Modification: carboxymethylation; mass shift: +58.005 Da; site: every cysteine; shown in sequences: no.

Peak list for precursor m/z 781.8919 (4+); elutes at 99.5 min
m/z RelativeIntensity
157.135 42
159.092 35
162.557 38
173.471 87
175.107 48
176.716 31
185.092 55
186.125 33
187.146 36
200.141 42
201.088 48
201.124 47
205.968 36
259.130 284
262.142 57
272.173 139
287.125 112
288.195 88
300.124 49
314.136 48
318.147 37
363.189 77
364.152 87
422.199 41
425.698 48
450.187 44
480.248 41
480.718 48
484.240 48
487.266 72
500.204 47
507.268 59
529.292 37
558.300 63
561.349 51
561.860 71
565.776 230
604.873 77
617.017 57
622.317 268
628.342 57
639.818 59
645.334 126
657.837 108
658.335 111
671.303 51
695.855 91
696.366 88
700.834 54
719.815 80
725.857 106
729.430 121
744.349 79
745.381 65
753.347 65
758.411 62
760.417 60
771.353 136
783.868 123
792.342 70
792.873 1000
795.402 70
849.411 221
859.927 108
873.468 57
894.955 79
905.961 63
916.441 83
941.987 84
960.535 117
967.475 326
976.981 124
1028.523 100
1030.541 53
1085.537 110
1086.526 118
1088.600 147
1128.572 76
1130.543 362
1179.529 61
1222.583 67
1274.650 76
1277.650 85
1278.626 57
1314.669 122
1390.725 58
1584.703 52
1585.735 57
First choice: SPEVGAETPVYLALLPSDAEGPHGQFVTDK
Probability: 0.90
Alternative assignments: none
Modifications: none
Chemical formula: C140H214N34O47
Monoisotopic mass: 3123.5401 Da
Error: -0.5 ppm
Share of listed intensity explained: 36%
Precursor neutral mass: 3123.538 Da
Assigned peaks:
b2: 185.092
y2: 262.142
b3: 314.136
y3: 363.189
int PSDAE: 500.204
y13++: 700.834
y14++: 744.349
b8-H2O: 753.347
b8: 771.353
y15-H2O++: 783.868
y15++: 792.873
y16++: 849.411
y17++: 905.961
b10: 967.475
y9: 1028.523
y10: 1085.537
b11: 1130.543
b13: 1314.669

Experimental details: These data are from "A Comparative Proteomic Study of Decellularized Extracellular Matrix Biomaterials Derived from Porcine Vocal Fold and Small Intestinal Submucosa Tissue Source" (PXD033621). Biological source: Sus scrofa. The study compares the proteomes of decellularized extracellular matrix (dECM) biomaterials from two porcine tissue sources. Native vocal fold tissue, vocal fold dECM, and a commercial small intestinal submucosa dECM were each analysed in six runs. Recorded for this sample: material: vocal fold; treatment: decellularized. enzyme=trypsin. Instrument = Orbitrap Fusion.